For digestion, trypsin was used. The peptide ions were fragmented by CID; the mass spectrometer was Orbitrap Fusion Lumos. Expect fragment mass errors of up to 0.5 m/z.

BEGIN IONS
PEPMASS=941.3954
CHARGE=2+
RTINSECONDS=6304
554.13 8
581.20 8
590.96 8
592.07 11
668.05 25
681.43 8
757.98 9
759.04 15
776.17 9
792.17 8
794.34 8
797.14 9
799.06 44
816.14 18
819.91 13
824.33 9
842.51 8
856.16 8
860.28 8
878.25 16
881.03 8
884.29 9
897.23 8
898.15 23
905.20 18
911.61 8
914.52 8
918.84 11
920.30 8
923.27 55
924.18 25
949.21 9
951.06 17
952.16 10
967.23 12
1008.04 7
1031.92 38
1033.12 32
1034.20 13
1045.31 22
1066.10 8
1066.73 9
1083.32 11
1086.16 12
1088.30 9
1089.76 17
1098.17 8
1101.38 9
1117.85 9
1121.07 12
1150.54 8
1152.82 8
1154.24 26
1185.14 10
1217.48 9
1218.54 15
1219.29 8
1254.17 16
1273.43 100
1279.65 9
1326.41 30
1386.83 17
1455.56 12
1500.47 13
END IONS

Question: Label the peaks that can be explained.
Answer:
m/z 1273.43: y9+
m/z 799.06: y6+
m/z 668.05: y5+
m/z 898.15: y7+
m/z 1045.31: y8+
m/z 1500.47: y11+
m/z 967.23: b7-NH3+
m/z 592.07: b5-NH3+
m/z 1083.32: b8+
m/z 881.03: y7-NH3+
m/z 590.96: b5-H2O+
m/z 581.20: a5+
m/z 554.13: y4+

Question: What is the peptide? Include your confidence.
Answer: SYMNIC(nem)FVMNDEYK, probability 99%

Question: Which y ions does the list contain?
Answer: y4, y5, y6, y7, y8, y9 and y11.